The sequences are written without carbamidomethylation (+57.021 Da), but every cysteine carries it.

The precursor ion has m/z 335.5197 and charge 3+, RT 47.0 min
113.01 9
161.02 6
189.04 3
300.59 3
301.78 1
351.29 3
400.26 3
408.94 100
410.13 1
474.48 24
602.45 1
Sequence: GMDVVKKVE (prob. 99%)
Molecular formula: C43H77N11O14S
Theoretical neutral mass: 1003.5372 Da
Precursor mass error: +0.1 ppm
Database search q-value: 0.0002
Taxon: Schizosaccharomyces pombe
Precursor neutral mass: 1003.537 Da
Order not shown by the fragments: V5-E9
Explained peaks: 161.02 -> a2, 189.04 -> b2, 351.29 -> y6++, 408.94 -> y7++, 474.48 -> y8++, 602.45 -> y5

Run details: The specimen is from Schizosaccharomyces pombe OY26. Recorded for this sample: strain: oy26; material: whole cell lysate; extract: in-gel digest with GluC. Protease used: Glu-C. Mass spectrometer LTQ Orbitrap Elite, fragmentation CID. Fragments were measured at unit resolution, so match them within 0.5 m/z.